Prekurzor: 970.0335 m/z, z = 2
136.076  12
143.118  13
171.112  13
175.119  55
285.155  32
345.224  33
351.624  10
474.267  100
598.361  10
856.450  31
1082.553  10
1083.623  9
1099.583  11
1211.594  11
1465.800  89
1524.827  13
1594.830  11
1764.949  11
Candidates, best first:
1. GINLSLIESRPIGDELGR (prob. 0.90)
Mods: none
Chemical formula: C83H143N25O28
Precursor error: -0.5 ppm
Explained intensity: 93%
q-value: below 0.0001
Source protein: Prephenate dehydratase (pheA, A0ACD4B4W1)
Precursor neutral mass: 1938.052 Da
Order taken from the database: G1-I2, L4-L6, I7-E8, S9-R10, P11-D14, L16-G17
Ion assignments:
- y(4), 474.267
- b(14), 1465.800
- y(1), 175.119
- y(3), 345.224
- b(3), 285.155
- y(8), 856.450
- b(2), 171.112
- a(2), 143.118
- y(11)-NH3, 1211.594
- b(15), 1594.830
- b(17), 1764.949
- y(10), 1099.583
- b(6), 598.361
- y(10)-NH3, 1082.553
- b(10), 1083.623

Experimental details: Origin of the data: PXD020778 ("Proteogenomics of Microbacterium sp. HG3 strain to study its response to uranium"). The sample is from Microbacterium sp. Sample conditions: strain: HG3. The protease here was trypsin. The instrument was Q Exactive HF.